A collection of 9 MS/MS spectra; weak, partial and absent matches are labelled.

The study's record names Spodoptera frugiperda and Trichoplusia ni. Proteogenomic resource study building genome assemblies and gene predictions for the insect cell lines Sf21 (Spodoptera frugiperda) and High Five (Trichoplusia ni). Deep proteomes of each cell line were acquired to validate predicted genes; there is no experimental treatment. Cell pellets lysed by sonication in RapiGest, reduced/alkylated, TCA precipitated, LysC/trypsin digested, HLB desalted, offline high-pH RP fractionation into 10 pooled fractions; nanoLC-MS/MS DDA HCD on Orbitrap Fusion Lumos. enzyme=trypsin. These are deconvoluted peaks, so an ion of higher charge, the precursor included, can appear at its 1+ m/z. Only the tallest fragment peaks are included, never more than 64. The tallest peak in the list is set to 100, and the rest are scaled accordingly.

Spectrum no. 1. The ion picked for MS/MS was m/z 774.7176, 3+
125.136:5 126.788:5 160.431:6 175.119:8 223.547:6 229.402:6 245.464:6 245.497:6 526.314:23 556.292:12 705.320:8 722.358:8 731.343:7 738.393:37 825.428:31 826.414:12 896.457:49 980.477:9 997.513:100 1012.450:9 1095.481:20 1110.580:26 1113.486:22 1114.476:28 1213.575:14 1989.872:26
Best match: (carb)-VIYHPDEDTVITASPDHTIR
Conf.: 0.85
Lower-ranked matches: something else, probability 0.15
Chemical formula: C101H156N28O35; Theoretical neutral mass: 2321.1288 Da; Order taken from the database: V1-H4, P5-D8, P15-D16, H17-I19
Matched peaks: 175.119 = y1, 526.314 = y4, 556.292 = b4, 738.393 = y6, 825.428 = y7, 826.414 = y15-H2O++, 896.457 = y8, 980.477 = y9-NH3, 997.513 = y9, 1012.450 = b8, 1095.481 = b9-H2O, 1110.580 = y10, 1113.486 = b9

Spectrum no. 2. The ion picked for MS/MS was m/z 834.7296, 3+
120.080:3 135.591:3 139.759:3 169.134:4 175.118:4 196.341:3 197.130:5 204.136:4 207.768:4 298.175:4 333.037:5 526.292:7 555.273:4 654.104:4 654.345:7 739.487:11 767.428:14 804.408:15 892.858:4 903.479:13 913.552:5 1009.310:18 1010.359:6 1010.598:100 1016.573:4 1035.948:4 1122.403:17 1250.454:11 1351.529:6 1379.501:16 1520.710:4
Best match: C(pyrocam)C(cam)DDGRDFLQELPSSPAVIALR
Conf.: 0.35
Lower-ranked matches: something else, probability 0.65
Matched peaks: 120.080 = F immonium, 175.118 = y1, 298.175 = internal LPS, 739.487 = y7, 913.552 = y9, 1009.310 = b8, 1010.598 = y10, 1122.403 = b9, 1250.454 = b10, 1379.501 = b11

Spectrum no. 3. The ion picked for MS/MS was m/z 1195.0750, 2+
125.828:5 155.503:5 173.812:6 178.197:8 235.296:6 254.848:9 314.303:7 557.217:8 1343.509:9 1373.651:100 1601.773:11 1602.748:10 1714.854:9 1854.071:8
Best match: DETQTVIDLPAEGDDSDVITVR isolated at M+1
Conf.: 0.60
Lower-ranked matches: something else, probability 0.40
Matched peaks: 557.217 = b5-H2O, 1373.651 = y13, 1601.773 = y15, 1714.854 = y16

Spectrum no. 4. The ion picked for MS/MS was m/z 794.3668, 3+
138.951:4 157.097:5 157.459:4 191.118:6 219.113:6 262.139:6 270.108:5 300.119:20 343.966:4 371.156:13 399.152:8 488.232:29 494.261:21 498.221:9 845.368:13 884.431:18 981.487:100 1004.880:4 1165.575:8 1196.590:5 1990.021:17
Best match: FAEPGDEVPSDAPSPPLADPEDK isolated at M+1
Conf.: 0.90
Chemical formula: C104H154N24O40; Theoretical neutral mass: 2379.0754 Da; Order taken from the database: F1-A2, E3-V8, P9-A12, P13-S14, P16-D19, P20-E21, D22-K23
Matched peaks: 191.118 = a2, 219.113 = b2, 262.139 = y2, 270.108 = internal PGD, 300.119 = internal PSD, 371.156 = internal PSDA, 399.152 = internal EPGD, 488.232 = y4, 494.261 = internal PPLAD, 498.221 = internal PGDEV, 845.368 = b8, 884.431 = y8, 981.487 = y9, 1165.575 = y11

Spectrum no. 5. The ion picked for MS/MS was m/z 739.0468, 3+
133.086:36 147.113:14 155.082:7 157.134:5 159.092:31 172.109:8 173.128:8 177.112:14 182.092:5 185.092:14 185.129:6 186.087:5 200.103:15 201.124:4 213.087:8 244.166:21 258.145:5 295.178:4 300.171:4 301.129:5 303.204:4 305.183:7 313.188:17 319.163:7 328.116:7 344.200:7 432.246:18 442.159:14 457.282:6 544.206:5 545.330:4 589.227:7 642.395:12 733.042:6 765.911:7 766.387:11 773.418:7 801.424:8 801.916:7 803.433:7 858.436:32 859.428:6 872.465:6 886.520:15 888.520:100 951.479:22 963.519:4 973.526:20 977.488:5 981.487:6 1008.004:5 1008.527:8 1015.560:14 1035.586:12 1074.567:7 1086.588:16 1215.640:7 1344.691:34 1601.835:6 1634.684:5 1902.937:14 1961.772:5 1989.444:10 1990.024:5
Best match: QALWNASVEEAEMLLREPK isolated at M+1
Conf.: 0.99
Chemical formula: C97H156N26O31S; Theoretical neutral mass: 2213.1151 Da; Order taken from the database: Q1-A2, A6-V8, E10-A11, M13-L14, L15-E17
Matched peaks: 147.113 = y1, 157.134 = internal AL-CO, 159.092 = W immonium, 172.109 = a2, 182.092 = b2-H2O, 185.129 = internal AL, 186.087 = internal NA, 200.103 = b2, 244.166 = y2, 258.145 = internal ASV, 295.178 = b3-H2O, 300.171 = internal LW, 301.129 = internal WN, 313.188 = b3, 642.395 = y5, 733.042 = p-NH3+++, 801.424 = y14++, 858.436 = y15++, 886.520 = y7, 951.479 = y16++, 981.487 = b9-H2O, 1015.560 = y8, 1215.640 = y10, 1344.691 = y11, 1601.835 = y14

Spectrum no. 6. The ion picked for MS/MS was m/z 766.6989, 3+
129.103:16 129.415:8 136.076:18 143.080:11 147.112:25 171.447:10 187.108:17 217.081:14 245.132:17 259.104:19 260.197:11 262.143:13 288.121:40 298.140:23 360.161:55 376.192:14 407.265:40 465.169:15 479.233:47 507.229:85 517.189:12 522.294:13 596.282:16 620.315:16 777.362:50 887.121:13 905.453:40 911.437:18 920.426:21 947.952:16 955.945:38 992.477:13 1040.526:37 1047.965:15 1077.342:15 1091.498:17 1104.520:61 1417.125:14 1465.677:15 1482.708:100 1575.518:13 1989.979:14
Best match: VSEAASNGVSFDDIKGETDIDK isolated at M+1
Conf.: 0.90
Chemical formula: C96H153N25O40; Theoretical neutral mass: 2296.0707 Da; Order taken from the database: V1-S2, E3-A4, S6-V9, S10-I14, G16-I20
Matched peaks: 129.103 = y1-H2O, 147.112 = y1, 187.108 = b2, 259.104 = internal SNG, 262.143 = y2, 298.140 = b3-H2O, 777.362 = y7, 905.453 = y8, 911.437 = y17-H2O++, 920.426 = y17++, 955.945 = y18++, 1465.677 = y13-NH3, 1482.708 = y13

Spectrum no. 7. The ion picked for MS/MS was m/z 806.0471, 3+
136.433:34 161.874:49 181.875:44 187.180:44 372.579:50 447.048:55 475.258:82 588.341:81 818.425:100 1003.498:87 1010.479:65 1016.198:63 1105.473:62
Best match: LEVHTISDDSNSNGQTEIDNVK isolated at M+1
Conf.: 0.60
Lower-ranked matches: something else, probability 0.40
Matched peaks: 475.258 = y4, 588.341 = y5, 818.425 = y7, 1003.498 = y9, 1010.479 = b9

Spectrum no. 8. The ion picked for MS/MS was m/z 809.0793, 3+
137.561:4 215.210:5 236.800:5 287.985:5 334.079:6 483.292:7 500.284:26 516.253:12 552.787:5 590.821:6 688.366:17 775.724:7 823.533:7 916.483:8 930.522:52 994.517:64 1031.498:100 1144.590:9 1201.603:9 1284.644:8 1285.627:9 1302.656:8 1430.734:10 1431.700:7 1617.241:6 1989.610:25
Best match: LRETTSIDDLGTQPLM(ox)HPQQK isolated at M+1
Conf.: 0.85
Lower-ranked matches: something else, probability 0.15
Chemical formula: C102H170N30O36S; Theoretical neutral mass: 2423.2115 Da; Order taken from the database: L1-T4, T5-S6, I7-D8, P14-K21
Matched peaks: 500.284 = b4, 516.253 = b9++, 688.366 = b6, 916.483 = b8, 930.522 = y8-CH4SO, 994.517 = y8, 1031.498 = b9, 1144.590 = b10, 1201.603 = b11, 1284.644 = b12-H2O, 1285.627 = b12-NH3, 1302.656 = b12, 1430.734 = b13

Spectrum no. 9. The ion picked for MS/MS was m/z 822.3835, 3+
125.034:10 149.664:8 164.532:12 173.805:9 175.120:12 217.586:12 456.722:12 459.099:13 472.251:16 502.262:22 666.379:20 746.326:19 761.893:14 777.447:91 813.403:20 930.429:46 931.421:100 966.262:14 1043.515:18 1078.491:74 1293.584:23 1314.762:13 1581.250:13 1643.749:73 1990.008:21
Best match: IRSN(deam)GDQTGIQSQFGQDEPTER isolated at M+1
Conf.: 0.90
Chemical formula: C100H158N32O41; Theoretical neutral mass: 2463.1262 Da; Order taken from the database: I1-N4, G5-G9, S12-Q13, G15-Q16, D17-E18, P19-E21
Matched peaks: 175.120 = y1, 472.251 = b4, 502.262 = y4, 746.326 = y6, 930.429 = b9, 931.421 = y8, 1043.515 = b10, 1078.491 = y9, 1293.584 = y11